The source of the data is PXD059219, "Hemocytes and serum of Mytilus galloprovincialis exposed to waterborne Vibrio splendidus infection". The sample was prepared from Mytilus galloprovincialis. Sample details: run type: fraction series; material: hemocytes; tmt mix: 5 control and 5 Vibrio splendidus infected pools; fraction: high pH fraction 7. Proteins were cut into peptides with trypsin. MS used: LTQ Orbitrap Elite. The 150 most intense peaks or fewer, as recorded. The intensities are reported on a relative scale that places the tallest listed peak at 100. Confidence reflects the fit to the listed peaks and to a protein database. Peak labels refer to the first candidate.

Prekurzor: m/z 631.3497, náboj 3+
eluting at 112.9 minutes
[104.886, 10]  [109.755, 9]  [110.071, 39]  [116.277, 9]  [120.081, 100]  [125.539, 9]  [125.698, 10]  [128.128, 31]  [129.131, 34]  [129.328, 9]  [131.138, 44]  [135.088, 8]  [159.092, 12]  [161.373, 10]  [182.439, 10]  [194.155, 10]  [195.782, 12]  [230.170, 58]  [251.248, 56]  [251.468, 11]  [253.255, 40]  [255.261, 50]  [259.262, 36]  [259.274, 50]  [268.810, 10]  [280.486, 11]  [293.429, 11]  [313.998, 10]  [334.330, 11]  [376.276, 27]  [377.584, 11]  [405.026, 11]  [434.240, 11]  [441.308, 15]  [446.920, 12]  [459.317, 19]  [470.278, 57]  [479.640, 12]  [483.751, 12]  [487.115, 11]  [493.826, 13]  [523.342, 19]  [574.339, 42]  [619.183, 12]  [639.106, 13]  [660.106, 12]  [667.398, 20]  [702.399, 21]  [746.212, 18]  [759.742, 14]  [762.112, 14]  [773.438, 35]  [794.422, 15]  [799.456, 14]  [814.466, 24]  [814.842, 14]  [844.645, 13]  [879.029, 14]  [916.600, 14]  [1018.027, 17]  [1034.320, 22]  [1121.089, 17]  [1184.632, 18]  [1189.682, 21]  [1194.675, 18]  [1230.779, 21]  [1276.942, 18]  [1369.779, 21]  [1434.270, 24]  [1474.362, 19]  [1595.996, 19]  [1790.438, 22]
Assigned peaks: 120.081 is imm. F, 128.128 is tag reporter, 129.131 is tag reporter, 131.138 is tag reporter, 230.170 is whole tag, 376.276 is y1, 459.317 is b2, 523.342 is y2, 574.339 is b3, 667.398 is y4, 702.399 is b4, 773.438 is b5, 814.466 is y5
Shortlist:
#1 K[TMT6plex]TDQAFSAFGSFK[TMT6plex] - 95%
Elemental formula: C82[13C]8H136N18[15N]2O24 | Precursor error: +1.4 ppm | Bonds covered: 8 of 12 | Observed mass: 1891.027 Da | Stretches of unproven order: K1-T2, F6-A8, G10-S11